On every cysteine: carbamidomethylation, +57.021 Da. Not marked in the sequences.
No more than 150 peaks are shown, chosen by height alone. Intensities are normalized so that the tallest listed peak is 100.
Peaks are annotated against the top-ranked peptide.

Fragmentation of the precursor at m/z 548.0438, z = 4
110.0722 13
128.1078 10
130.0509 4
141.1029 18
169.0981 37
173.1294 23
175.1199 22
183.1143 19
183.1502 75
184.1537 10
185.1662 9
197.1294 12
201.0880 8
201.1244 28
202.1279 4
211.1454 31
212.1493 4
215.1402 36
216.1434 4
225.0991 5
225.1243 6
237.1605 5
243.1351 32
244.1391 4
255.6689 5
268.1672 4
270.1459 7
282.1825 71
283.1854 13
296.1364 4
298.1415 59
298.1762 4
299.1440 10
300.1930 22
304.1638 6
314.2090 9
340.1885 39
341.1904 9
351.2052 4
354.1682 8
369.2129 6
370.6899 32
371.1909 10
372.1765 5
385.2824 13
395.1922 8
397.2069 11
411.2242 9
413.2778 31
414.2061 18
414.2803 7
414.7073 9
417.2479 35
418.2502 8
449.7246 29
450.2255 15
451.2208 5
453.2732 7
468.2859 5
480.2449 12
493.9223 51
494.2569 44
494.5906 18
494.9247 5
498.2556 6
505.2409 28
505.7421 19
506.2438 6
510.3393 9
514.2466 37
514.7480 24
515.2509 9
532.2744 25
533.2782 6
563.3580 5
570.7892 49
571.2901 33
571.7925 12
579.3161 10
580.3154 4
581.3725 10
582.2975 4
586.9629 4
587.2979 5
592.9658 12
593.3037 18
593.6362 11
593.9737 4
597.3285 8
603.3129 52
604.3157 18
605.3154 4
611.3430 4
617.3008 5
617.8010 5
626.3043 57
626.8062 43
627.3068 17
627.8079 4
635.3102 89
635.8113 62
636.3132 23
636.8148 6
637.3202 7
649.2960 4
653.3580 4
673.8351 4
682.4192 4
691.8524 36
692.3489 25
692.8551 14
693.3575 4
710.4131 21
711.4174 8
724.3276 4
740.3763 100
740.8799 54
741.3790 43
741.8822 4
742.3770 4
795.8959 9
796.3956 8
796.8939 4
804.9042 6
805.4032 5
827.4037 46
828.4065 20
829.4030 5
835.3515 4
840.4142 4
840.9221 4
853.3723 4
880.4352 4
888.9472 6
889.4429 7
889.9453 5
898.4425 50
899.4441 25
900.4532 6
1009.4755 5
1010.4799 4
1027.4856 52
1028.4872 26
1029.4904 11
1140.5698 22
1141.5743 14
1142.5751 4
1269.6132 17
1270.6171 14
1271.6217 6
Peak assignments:
* 175.1199 = y1
* 304.1638 = y2
* 417.2479 = y3
* 532.2744 = y4
* 603.3129 = y5
* 740.3763 = y6
* 370.6899 = y6(2+)
* 827.4037 = y7
* 414.2061 = y7(2+)
* 898.4425 = y8
* 449.7246 = y8(2+)
* 1027.4856 = y9
* 514.2466 = y9(2+)
* 1140.5698 = y10
* 570.7892 = y10(2+)
* 1269.6132 = y11
* 635.3102 = y11(2+)
* 691.8524 = y12(2+)
* 493.9223 = y13(3+)
* 804.9042 = y14(2+)
* 840.4142 = y15(2+)
* 888.9472 = y16(2+)
* 592.9658 = y16(3+)
* 201.1244 = b2
* 300.1930 = b3
* 413.2778 = b4
* 581.3725 = b6
* 710.4131 = b7
* 880.4352 = y8-H2O
* 1009.4755 = y9-H2O
* 505.2409 = y9-H2O(2+)
* 626.3043 = y11-H2O(2+)
* 795.8959 = y14-H2O(2+)
* 183.1143 = b2-H2O
* 282.1825 = b3-H2O
* 563.3580 = b6-H2O
* 173.1294 = a2
* 385.2824 = a4
* 682.4192 = a7
* 141.1029 = PA-CO internal
* 169.0981 = PA internal
* 183.1502 = LP-CO internal
* 201.0880 = AE internal
* 211.1454 = LP internal
* 215.1402 = IE-CO internal
* 225.0991 = SH internal
* 225.1243 = IE-H2O internal
* 243.1351 = IE internal
* 296.1364 = ASH internal
* 298.1415 = PAE internal
* 314.2090 = TVL internal
* 340.1885 = EPI internal
* 354.1682 = EIE-H2O internal
* 372.1765 = EIE internal
* 395.1922 = PAEP internal
* 411.2242 = LPAE internal
* 453.2732 = PIEI internal
* 637.3202 = PAEPIE internal
* 653.3580 = PIEIEA internal
* 110.0722 = immonium H
* 184.1537 = LP-CO internal+i
* 202.1279 = b2+i
* 212.1493 = LP internal+i
* 216.1434 = IE-CO internal+i
* 244.1391 = IE internal+i
* 283.1854 = b3-H2O+i
* 299.1440 = PAE internal+i
* 341.1904 = EPI internal+i
* 371.1909 = y6(2+)+i
* 414.2803 = b4+i
* 414.7073 = y7(2+)+i
* 418.2502 = y3+i
* 450.2255 = y8(2+)+i
* 494.2569 = y13(3+)+i
* 494.5906 = y13(3+)+2i
* 494.9247 = y13(3+)+3i
* 505.7421 = y9-H2O(2+)+i
* 506.2438 = y9-H2O(2+)+2i
* 514.7480 = y9(2+)+i
* 515.2509 = y9(2+)+2i
* 533.2782 = y4+i
* 571.2901 = y10(2+)+i
* 571.7925 = y10(2+)+2i
* 593.3037 = y16(3+)+i
* 593.6362 = y16(3+)+2i
* 593.9737 = y16(3+)+3i
* 604.3157 = y5+i
* 605.3154 = y5+2i
* 626.8062 = y11-H2O(2+)+i
* 627.3068 = y11-H2O(2+)+2i
* 627.8079 = y11-H2O(2+)+3i
* 635.8113 = y11(2+)+i
* 636.3132 = y11(2+)+2i
* 636.8148 = y11(2+)+3i
* 692.3489 = y12(2+)+i
* 692.8551 = y12(2+)+2i
* 693.3575 = y12(2+)+3i
* 711.4174 = b7+i
* 741.3790 = y6+i
* 742.3770 = y6+2i
* 796.3956 = y14-H2O(2+)+i
* 796.8939 = y14-H2O(2+)+2i
* 805.4032 = y14(2+)+i
* 828.4065 = y7+i
* 829.4030 = y7+2i
* 840.9221 = y15(2+)+i
* 889.4429 = y16(2+)+i
* 889.9453 = y16(2+)+2i
* 899.4441 = y8+i
* 900.4532 = y8+2i
* 1010.4799 = y9-H2O+i
* 1028.4872 = y9+i
* 1029.4904 = y9+2i
* 1141.5743 = y10+i
* 1142.5751 = y10+2i
* 1270.6171 = y11+i
* 1271.6217 = y11+2i
Putative IDs:
#1 VTVLPAEPIEIEASHADIER	secure
PTMs: none
Molecular formula: C96H157N25O33
Monoisotopic mass: 2188.1376 Da
Intensity explained: 91%
Backbone bonds with an ion: 18 of 19
Protein: Ras association domain-containing protein 8 (RASSF8, Q8NHQ8)
Position in protein: 360-379
Organism: Homo sapiens

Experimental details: Source species: Homo sapiens. The proteins had been digested by trypsin. For these spectra the fragmentation method was HCD.